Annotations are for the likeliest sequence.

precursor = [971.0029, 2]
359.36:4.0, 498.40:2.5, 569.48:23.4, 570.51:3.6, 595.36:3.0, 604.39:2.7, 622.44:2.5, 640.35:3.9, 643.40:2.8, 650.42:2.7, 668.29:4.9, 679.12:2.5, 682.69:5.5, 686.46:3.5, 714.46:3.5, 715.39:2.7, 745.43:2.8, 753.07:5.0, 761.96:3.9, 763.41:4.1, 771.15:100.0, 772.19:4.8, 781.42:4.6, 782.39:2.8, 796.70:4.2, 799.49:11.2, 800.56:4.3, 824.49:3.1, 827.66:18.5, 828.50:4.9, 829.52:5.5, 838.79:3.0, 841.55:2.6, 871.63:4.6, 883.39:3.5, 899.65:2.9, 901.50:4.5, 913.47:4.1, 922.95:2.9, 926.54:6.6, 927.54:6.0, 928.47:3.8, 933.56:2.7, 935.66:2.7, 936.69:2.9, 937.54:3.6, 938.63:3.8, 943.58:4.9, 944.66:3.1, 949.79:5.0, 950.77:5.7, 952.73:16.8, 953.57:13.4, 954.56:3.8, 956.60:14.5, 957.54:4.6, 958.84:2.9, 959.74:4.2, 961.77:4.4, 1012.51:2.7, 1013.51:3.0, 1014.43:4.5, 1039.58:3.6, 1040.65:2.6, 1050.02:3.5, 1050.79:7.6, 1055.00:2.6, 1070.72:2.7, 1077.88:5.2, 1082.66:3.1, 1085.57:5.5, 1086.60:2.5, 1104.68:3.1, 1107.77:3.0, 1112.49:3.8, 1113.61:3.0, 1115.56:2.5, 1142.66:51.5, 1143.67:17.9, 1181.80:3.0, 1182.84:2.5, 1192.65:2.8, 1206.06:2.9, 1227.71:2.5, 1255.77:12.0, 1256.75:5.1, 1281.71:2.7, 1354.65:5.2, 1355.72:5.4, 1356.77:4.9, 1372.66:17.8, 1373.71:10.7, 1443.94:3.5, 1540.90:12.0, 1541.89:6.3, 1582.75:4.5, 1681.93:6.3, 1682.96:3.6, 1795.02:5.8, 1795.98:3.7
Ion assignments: 359.36 y3+, 498.40 b5+, 569.48 y5+, 570.51 y5+ isotope, 668.29 b7-H2O+, 682.69 y6+, 686.46 b7+, 771.15 y14++, 781.42 b8-H2O+, 782.39 b8-H2O+ isotope, 796.70 y7+, 799.49 b8+, 800.56 b8+ isotope, 827.66 y15++, 938.63 y8-H2O+, 956.60 y8+, 1085.57 y9+, 1086.60 y9+ isotope, 1142.66 y10+, 1143.67 y10+ isotope, 1255.77 y11+, 1256.75 y11+ isotope, 1354.65 b13-H2O+, 1355.72 b13-NH3+, 1372.66 b13+, 1373.71 b13+ isotope, 1443.94 y13+, 1540.90 y14+, 1541.89 y14+ isotope, 1582.75 b15+, 1681.93 b16+, 1682.96 b16+ isotope, 1795.02 b17+, 1795.98 b17+ isotope
Possible sequences:
- DGDLPSTLGEC(cam)NLPIVLK (confidence 99%)
Mods: carbamidomethylation on C11
Formula: C84H141N21O29S
Theoretical neutral mass: 1939.9925 Da
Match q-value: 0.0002
Neutral mass: 1939.991 Da

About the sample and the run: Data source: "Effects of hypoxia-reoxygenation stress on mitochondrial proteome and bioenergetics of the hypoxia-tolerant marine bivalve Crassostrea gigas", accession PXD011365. The sample derives from Magallana gigas. Conditions of this sample: material: gill mitochondria; extract: phosphoprotein-enriched mitochondrial proteins. Digestion of the proteins employed trypsin. MS2 resolution: low (0.5 m/z tolerance).